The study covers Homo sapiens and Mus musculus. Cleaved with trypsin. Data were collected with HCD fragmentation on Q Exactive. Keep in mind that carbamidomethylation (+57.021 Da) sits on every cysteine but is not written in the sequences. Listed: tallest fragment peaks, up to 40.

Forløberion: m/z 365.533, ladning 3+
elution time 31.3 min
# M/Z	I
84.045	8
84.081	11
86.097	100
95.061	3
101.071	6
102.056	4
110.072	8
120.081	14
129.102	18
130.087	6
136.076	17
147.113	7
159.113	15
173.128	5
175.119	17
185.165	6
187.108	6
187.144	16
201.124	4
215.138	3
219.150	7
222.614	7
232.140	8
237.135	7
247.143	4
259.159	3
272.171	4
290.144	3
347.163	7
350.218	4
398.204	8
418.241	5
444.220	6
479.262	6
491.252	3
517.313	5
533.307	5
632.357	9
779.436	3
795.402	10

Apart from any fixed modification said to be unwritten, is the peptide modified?
Modifications to report: none.

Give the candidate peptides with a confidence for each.
LSVYDVKDR
P(correct): 99%

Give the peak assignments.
{"84.08": "Imm-K-NH3", "86.10": "Imm-L/I", "136.08": "Imm-Y", "159.11": "internal SV-CO", "173.13": "a2", "175.12": "y1", "187.11": "internal SV", "201.12": "b2", "259.16": "y4++", "290.14": "y2", "398.20": "y6++", "418.24": "y3", "491.25": "y8++", "517.31": "y4", "795.40": "y6"}

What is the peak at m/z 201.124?
The ion b2 gives the peak at m/z 201.124; it corresponds to the first 2 residues (LS), charge 1+.

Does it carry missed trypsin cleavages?
Cleavage was missed after K7, for a total of 1.

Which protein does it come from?
Inositol polyphosphate-4-phosphatase type I A (INPP4A, Q96PE3, Homo sapiens), residues 117 to 125; the same sequence is also encoded elsewhere (other genes: 1).

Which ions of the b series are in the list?
b2.